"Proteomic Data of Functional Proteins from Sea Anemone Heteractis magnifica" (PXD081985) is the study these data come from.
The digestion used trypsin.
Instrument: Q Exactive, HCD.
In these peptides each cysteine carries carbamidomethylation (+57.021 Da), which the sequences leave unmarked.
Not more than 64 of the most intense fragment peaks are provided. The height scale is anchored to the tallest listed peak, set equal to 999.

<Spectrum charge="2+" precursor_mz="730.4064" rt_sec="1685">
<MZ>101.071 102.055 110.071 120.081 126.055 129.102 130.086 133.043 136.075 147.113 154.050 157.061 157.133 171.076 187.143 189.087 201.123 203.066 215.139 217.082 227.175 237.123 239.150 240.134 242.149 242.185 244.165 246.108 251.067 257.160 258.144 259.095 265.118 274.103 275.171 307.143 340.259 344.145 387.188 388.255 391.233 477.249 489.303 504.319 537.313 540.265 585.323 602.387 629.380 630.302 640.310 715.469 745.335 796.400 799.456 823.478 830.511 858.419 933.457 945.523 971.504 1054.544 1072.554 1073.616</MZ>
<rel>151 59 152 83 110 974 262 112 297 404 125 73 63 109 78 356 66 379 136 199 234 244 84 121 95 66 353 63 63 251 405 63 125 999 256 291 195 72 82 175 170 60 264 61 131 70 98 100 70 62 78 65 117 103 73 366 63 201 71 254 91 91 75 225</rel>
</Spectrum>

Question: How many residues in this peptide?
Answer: Its length is 13 residues.

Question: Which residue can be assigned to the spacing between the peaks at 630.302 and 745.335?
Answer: The gap comes to 115.033. The residue that fits is aspartate (D), residue mass 115.027.

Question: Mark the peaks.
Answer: 147.113 [y1] | 275.171 [y2] | 388.255 [y3] | 489.303 [y4] | 602.387 [y5] | 715.469 [y6] | 945.523 [y8] | 1073.616 [y9] | 537.313 [y9^2] | 629.380 [y11^2] | 203.066 [b2] | 274.103 [b3] | 387.188 [b4] | 630.302 [b6] | 745.335 [b7] | 858.419 [b8] | 971.504 [b9] | 1072.554 [b10] | 129.102 [y1-H2O] | 130.086 [y1-NH3] | 257.160 [y2-H2O] | 258.144 [y2-NH3] | 307.143 [b6-NH3^2] | 477.249 [b9-H2O^2] | 1054.544 [b10-H2O] | 246.108 [a3] | 187.143 [IT-CO internal] | 215.139 [IT internal] | 227.175 [II internal] | 242.149 [LQ internal] | 242.185 [LK internal] | 344.145 [DDI internal] | 101.071 [imm Q]

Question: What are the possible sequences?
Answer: SDALKDDIITLQK (0.99)

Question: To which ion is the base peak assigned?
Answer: The peak at m/z 274.103 is the ion b3, which here means the first 3 residues (SDA), charge 1+.

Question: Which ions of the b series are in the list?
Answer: b2, b3, b4, b6, b7, b8, b9 and b10.